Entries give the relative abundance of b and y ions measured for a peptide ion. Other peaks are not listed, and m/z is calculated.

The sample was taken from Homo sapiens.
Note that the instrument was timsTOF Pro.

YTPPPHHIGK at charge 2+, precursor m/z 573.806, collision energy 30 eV
[785.442,100] <y7>
[362.171,62] <b3>
[882.494,50] <y8>
[688.389,49] <y6>
[830.394,49] <b7>
[317.218,46] <y3>
[983.542,44] <y9>
[591.336,36] <y5>
[265.118,35] <b2>
[454.277,23] <y4>

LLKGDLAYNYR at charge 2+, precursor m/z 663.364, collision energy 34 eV
[452.225,100] <y3>
[971.458,51] <y8>
[799.410,46] <y6>
[988.546,41] <b9>
[1099.553,40] <y9>
[527.319,38] <b5>
[914.437,38] <y7>
[686.326,35] <y5>
[227.175,25] <b2>
[338.182,22] <y2>
[412.292,22] <b4>
[175.119,21] <y1>
[1212.637,21] <y10>
[355.270,19] <b3>
[711.440,16] <b7>
[1151.609,14] <b10>
[615.289,13] <y4>
[640.403,11] <b6>
[874.503,6] <b8>

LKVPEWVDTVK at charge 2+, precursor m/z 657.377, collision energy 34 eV
[341.255,100] <b3>
[973.499,91] <y8>
[347.229,63] <y3>
[462.256,52] <y4>
[246.181,47] <y2>
[242.186,43] <b2>
[1072.567,38] <y9>
[561.324,34] <y5>
[747.404,23] <y6>
[876.446,17] <y7>

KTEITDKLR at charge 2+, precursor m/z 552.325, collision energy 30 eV
[874.499,100] <y7>
[632.373,98] <y5>
[745.457,77] <y6>
[975.547,69] <y8>
[359.193,58] <b3>
[531.325,44] <y4>
[929.530,25] <b8>
[416.298,17] <y3>

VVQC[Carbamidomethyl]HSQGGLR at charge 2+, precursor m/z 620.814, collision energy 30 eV
[839.383,100] <b7>
[1042.485,62] <y9>
[914.426,48] <y8>
[617.337,46] <y6>
[754.395,31] <y7>

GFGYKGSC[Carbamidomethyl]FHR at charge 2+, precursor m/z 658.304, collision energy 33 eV
[262.119,100] <b3>
[553.277,69] <b5>
[891.425,59] <y7>
[763.330,58] <y6>
[1004.429,54] <b9>
[312.178,46] <y2>
[706.309,43] <y5>
[610.298,42] <b6>
[459.246,33] <y3>
[425.182,28] <b4>
[1141.488,27] <b10>
[619.277,24] <y4>
[697.330,9] <b7>
[1111.510,9] <y9>

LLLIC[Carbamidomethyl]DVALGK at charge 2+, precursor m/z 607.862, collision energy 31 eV
[227.175,100] <b2>
[762.381,48] <y7>
[487.324,45] <y5>
[602.351,37] <y6>
[875.466,29] <y8>
[340.259,26] <b3>
[388.255,14] <y4>

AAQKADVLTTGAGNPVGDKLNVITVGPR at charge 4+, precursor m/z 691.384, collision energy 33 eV
[214.634,100] <y4²⁺>
[732.930,83] <y14²⁺>
[882.492,75] <y18²⁺>
[585.299,74] <b6>
[642.393,58] <y6>
[789.952,55] <y15²⁺>
[855.505,55] <y8>
[684.367,52] <b7>
[428.262,50] <y4>
[983.539,49] <y20²⁺>
[818.462,48] <y16²⁺>
[449.753,46] <b9²⁺>
[428.256,44] <y8²⁺>
[548.846,41] <y10²⁺>
[1298.670,39] <b14>
[529.309,35] <y5>
[797.452,35] <b8>
[1096.684,35] <y10>
[1127.605,34] <b12>
[898.499,32] <b9>
[968.589,29] <y9>
[634.870,27] <y12²⁺>
[933.016,25] <y19²⁺>
[470.272,22] <b5>
[853.981,19] <y17²⁺>
[1184.627,16] <b13>
[999.547,12] <b10>

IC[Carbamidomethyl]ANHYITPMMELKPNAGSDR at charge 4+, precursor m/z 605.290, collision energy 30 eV
[716.332,100] <y7>
[596.261,51] <b5>
[980.474,41] <y17²⁺>
[609.301,37] <y11²⁺>
[535.758,37] <b9²⁺>
[973.456,33] <b8>
[723.347,28] <y13²⁺>
[674.821,27] <y12²⁺>
[543.781,25] <y10²⁺>
[487.232,24] <b8²⁺>
[601.278,24] <b10²⁺>
[358.670,24] <y7²⁺>
[434.199,23] <y4>
[459.202,22] <b4>
[422.717,20] <y8²⁺>
[957.511,19] <y9>
[505.237,18] <y5>
[759.324,15] <b6>
[1086.554,14] <y10>
[380.166,12] <b6²⁺>
[844.427,12] <y8>
[872.408,8] <b7>
[619.279,5] <y6>
[731.320,5] <b12²⁺>
[1461.632,5] <b12>
[1217.594,4] <y11>

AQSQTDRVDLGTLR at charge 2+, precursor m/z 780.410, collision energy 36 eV
[559.356,100] <y5>
[1114.549,66] <b10>
[1385.702,62] <b13>
[1001.465,59] <b9>
[1272.618,57] <b12>
[287.135,39] <b3>
[631.268,35] <b6>
[674.383,28] <y6>